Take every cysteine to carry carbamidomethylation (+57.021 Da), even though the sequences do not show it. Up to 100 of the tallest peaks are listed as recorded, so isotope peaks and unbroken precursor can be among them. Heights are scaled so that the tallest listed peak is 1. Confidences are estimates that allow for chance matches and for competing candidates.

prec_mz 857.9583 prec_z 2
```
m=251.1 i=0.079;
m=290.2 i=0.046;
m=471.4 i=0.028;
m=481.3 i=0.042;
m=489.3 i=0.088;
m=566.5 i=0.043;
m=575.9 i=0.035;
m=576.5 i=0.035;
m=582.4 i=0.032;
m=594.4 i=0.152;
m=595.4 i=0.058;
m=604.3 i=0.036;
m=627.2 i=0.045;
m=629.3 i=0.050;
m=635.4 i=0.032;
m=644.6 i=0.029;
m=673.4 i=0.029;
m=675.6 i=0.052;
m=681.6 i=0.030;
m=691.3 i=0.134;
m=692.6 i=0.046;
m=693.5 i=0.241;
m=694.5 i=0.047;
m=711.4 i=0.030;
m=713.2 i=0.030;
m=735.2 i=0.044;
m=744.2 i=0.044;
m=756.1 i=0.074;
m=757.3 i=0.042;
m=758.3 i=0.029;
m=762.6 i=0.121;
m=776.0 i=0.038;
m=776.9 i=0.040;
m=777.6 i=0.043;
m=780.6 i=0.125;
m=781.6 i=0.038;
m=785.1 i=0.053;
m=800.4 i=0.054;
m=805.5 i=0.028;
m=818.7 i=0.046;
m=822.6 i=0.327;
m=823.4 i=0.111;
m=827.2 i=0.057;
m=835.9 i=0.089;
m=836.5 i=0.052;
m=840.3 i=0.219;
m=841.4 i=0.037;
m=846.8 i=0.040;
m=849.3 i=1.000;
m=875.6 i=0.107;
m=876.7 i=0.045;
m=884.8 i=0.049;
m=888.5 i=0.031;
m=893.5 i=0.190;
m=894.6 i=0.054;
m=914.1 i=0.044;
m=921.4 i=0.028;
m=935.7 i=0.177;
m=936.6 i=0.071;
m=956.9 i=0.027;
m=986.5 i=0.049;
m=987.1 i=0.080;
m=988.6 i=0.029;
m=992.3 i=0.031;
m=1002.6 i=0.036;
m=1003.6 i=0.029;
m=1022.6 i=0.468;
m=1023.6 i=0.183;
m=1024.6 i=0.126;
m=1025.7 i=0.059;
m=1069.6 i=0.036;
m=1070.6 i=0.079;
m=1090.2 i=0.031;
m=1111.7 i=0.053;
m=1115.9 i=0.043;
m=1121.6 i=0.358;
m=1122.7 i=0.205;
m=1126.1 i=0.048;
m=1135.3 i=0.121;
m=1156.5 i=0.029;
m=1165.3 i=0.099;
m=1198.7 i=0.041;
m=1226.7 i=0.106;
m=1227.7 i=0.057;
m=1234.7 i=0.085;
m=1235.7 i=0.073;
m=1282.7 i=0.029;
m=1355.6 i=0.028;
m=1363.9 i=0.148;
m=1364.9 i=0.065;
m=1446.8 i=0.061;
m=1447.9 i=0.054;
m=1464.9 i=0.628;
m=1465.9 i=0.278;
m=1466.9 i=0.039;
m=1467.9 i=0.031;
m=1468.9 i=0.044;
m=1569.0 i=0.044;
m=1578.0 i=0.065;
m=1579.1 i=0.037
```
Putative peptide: HLTEIVSLMSDQLTK
P(correct): 0.99
Mods: none; Elemental formula: C74H127N19O25S; Calculated mass: 1713.8971 Da; Bond coverage: 12 of 14; Protein's organism: Bacillus subtilis; Order taken from the database: Q12-T14
Peak assignments:
251.1: b2+
471.4: y4-H2O+
481.3: b4+
489.3: y4+
566.5: a5+
576.5: b5-H2O+
594.4: b5+
595.4: b5+ isotope
604.3: y5+
675.6: b6-H2O+
691.3: y6+
693.5: b6+
694.5: b6+ isotope
762.6: b7-H2O+
780.6: b7+
781.6: b7+ isotope
805.5: y7-NH3+
822.6: y7+
823.4: y7+ isotope
849.3: prec-H2O++
875.6: b8-H2O+
876.7: b8-H2O+ isotope
893.5: b8+
894.6: b8+ isotope
935.7: y8+
936.6: y8+ isotope
1022.6: y9+
1023.6: y9+ isotope
1111.7: b10+
1121.6: y10+
1122.7: y10+ isotope
1226.7: b11+
1227.7: b11+ isotope
1234.7: y11+
1235.7: y11+ isotope
1363.9: y12+
1364.9: y12+ isotope
1446.8: y13-H2O+
1464.9: y13+
1465.9: y13+ isotope
1569.0: b14+
1578.0: y14+
1579.1: y14+ isotope

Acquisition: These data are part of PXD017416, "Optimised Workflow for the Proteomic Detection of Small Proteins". Origin (species): Bacillus subtilis subsp. subtilis str. 168. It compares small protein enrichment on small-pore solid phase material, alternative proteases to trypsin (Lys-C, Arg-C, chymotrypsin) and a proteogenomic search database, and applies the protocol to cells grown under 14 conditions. Experimental condition: strain: 168 trp+; material: cells; extract: trypsin digest; method: LTQ Orbitrap Elite, CID. The peptides come from proteins digested with trypsin. Fragmentation type: CID. Fragment m/z values are accurate only to about 0.5.